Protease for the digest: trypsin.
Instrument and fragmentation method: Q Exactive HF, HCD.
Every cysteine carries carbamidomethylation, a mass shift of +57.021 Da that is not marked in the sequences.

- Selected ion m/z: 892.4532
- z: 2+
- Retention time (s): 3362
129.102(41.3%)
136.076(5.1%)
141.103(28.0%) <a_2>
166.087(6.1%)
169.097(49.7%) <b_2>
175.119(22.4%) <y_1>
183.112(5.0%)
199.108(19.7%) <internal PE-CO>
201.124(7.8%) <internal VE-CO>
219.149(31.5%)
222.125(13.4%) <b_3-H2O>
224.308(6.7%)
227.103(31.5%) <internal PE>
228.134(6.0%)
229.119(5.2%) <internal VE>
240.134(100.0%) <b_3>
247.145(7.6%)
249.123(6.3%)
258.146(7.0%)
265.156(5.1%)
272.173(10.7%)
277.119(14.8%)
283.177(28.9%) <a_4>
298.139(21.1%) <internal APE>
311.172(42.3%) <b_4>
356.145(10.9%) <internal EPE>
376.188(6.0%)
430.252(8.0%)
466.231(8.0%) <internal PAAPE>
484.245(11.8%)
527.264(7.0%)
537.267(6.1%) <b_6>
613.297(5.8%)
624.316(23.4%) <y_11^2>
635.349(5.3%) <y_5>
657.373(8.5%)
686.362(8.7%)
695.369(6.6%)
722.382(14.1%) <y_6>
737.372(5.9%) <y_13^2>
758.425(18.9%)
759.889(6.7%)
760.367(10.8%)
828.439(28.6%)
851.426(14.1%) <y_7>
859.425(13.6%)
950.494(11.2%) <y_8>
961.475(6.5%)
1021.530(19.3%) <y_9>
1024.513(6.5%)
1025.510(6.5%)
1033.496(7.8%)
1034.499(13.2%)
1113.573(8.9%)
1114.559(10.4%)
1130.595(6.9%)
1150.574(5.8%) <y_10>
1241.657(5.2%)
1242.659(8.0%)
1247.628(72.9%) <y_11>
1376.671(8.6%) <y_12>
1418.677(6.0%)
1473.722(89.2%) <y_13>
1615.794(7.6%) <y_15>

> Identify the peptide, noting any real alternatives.
APAAPEPEAVESFLAER
Match confidence: 99%
Not ruled out: none close

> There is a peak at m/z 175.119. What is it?
m/z 175.119 is identified as y_1, representing the last residue (R), charge 1+.